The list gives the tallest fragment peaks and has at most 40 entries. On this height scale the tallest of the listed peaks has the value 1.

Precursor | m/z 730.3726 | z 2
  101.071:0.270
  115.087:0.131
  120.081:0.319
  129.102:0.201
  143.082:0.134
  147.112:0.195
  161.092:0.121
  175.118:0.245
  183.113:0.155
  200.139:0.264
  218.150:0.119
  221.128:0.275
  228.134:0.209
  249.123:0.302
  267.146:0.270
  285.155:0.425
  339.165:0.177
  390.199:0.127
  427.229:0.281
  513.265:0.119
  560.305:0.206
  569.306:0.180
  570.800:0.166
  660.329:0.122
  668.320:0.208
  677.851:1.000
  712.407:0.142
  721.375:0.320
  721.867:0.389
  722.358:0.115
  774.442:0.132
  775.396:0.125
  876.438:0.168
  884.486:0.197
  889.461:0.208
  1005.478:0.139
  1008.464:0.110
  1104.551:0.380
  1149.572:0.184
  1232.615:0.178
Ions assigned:
| m/z | ion |
|---|---|
| 147.11 | y(1) |
| 774.44 | y(7) |
| 889.46 | y(8) |
| 1104.55 | y(10) |
| 1232.62 | y(11) |
| 228.13 | b(2) |
| 129.10 | y(1)-H2O |
| 339.17 | b(3)-NH3 |
| 101.07 | a(1) |
| 200.14 | a(2) |
| 285.16 | int(GQV) |
Best candidate: QVQSQDGQVETLK - good
Mods: none
Molecular formula: C60H102N18O24
Intensity explained: 29%
Bond coverage: 5 of 12
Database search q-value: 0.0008
Measured neutral mass: 1458.731 Da
Specificity: one end was not made by the enzyme
Stretches of unproven order: Q1-V2, S4-Q5, G7-L12

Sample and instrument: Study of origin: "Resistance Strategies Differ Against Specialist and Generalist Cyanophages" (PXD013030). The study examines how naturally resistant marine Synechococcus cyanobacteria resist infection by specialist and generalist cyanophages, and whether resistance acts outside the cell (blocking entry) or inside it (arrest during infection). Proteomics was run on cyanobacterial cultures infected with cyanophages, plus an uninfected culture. Conditions of this sample: organism: Synechococcus; treatment: cyanophage infection. Cleaved with trypsin. Acquired on Q Exactive with HCD.